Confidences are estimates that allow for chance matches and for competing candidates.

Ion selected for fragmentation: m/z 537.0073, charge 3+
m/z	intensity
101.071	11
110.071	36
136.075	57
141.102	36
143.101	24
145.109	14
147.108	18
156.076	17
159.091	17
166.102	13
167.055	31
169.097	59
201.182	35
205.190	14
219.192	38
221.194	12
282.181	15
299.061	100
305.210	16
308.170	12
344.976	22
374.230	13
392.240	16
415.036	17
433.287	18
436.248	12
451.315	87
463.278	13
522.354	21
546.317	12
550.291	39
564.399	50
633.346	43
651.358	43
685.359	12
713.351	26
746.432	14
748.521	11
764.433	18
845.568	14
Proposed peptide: [iTRAQ8plex]-SATSIPAILK[iTRAQ8plex]
ID confidence: firm
Modifications: an iTRAQ 8-plex tag on the N-terminus and an iTRAQ 8-plex tag on K10
Formula: C59[13C]14H129N17[15N]2O20
Matched intensity: 33%
Backbone bonds with an ion: 7 of 9
Observed mass: 1608.000 Da
Ion assignments: 451.315 [y1], 564.399 [y2], 748.521 [y4], 845.568 [y5], 392.240 [b1], 463.278 [b2], 651.358 [b4], 764.433 [b5], 546.317 [b3-H2O], 633.346 [b4-H2O], 746.432 [b5-H2O], 282.181 [int IPA], 305.210 [cleaved tag]

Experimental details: Digested with trypsin. Data acquired on Q Exactive.